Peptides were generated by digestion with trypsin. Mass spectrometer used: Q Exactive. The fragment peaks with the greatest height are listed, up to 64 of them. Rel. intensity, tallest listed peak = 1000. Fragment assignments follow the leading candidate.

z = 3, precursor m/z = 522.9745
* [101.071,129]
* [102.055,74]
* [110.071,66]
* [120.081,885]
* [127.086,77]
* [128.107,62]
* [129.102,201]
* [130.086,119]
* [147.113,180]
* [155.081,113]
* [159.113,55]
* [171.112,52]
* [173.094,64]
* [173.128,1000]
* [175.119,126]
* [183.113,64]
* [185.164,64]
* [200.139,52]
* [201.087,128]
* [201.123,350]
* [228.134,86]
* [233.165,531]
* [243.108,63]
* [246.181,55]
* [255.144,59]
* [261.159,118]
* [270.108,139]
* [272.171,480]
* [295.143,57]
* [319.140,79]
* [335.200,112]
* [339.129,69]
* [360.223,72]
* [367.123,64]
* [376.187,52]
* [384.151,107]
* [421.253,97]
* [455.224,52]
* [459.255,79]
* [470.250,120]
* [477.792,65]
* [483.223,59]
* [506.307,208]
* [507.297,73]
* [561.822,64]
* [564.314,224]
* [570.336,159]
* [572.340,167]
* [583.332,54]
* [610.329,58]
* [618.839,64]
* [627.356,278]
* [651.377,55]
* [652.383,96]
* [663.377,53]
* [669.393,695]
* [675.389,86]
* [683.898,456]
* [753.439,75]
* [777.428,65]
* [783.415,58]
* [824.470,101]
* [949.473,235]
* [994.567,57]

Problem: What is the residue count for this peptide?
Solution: Residues: 14.

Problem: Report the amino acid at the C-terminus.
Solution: Arginine (R)

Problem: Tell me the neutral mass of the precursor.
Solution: It is 1565.902 Da, since (m/z − 1.00728) × 3 gives that value.

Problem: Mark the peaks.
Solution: 101.071 = imm Q; 173.128 = a2; 175.119 = y1; 183.113 = b2-18; 201.123 = b2; 255.144 = y2-17; 272.171 = y2; 421.253 = y7^2; 477.792 = y8^2; 506.307 = y9^2; 561.822 = y10-17^2; 570.336 = y10^2; 618.839 = y11-17^2; 627.356 = y11^2; 652.383 = y5-17; 675.389 = y12-17^2; 683.898 = y12^2; 753.439 = y6-17; 824.470 = y7-17

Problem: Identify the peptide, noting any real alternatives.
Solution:
  TVLNQGLATQLRPR 0.99

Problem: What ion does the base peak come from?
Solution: The annotation at m/z 173.128 is a2, which stands for the first 2 residues (TV), charge 1+, minus CO.

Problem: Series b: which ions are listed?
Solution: b2.

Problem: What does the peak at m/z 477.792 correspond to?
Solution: m/z 477.792 is y8^2: the last 8 residues (LATQLRPR), charge 2+.

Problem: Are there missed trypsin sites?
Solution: No missed sites.